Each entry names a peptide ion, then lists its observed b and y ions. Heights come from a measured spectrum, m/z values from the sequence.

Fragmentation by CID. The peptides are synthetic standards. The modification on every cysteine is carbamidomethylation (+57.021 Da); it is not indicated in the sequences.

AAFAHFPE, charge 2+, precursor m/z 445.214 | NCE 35
143.0815 11 <b2>
245.1132 16 <y2>
290.1499 7 <b3>
361.1870 3 <b4>
371.6872 18 <b7^2+>
374.1767 100 <y6^2+>
392.1816 7 <y3>
409.6952 12 <y7^2+>
498.2459 6 <b5>
529.2405 7 <y4>
600.2776 21 <y5>
645.3143 13 <b6>
742.3671 1 <b7>
747.3461 70 <y6>
818.3832 2 <y7>

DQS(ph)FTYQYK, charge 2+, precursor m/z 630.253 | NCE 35
244.0928 49 <b2>
301.1526 1 <y4^2+>
310.1761 49 <y2>
411.0912 16 <b3>
425.2107 2 <y6^2+>
438.2347 28 <y3>
508.7099 2 <y7^2+>
558.1595 2 <b4>
572.7392 87 <y8^2+>
601.2980 66 <y4>
659.2073 11 <b5>
702.3457 89 <y5>
822.2706 2 <b6>
849.4141 55 <y6>
950.3292 10 <b7>
1016.4125 100 <y7>
1113.3925 6 <b8>

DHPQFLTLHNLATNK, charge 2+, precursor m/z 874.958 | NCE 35
253.0931 3 <b2>
362.2034 4 <y3>
433.2405 5 <y4>
478.2045 2 <b4>
546.3246 3 <y5>
562.8248 1 <y10^2+>
625.2729 5 <b5>
636.3589 4 <y11^2+>
658.8409 3 <b11^2+>
660.3675 9 <y6>
694.3595 5 <b12^2+>
700.3882 2 <y12^2+>
738.3569 14 <b6>
744.8834 4 <b13^2+>
748.9146 100 <y13^2+>
797.4265 13 <y7>
801.9048 11 <b14^2+>
817.4441 78 <y14^2+>
839.4046 8 <b7>
910.5105 13 <y8>
952.4887 4 <b8>
1011.5582 14 <y9>
1089.5476 5 <b9>
1124.6422 8 <y10>
1203.5906 4 <b10>
1271.7107 9 <y11>
1316.6746 6 <b11>
1387.7117 7 <b12>
1399.7692 5 <y12>
1488.7594 2 <b13>
1496.8220 28 <y13>

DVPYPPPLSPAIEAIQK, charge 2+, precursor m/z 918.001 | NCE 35
475.2187 2 <b4>
572.2715 1 <b5>
583.8426 1 <y11^2+>
632.3690 2 <y12^2+>
680.8954 100 <y13^2+>
810.9534 40 <y15^2+>
869.5091 3 <y8>
956.5411 1 <y9>
966.4931 1 <b9>
1166.6780 2 <y11>
1263.7307 5 <y12>
1360.7834 15 <y13>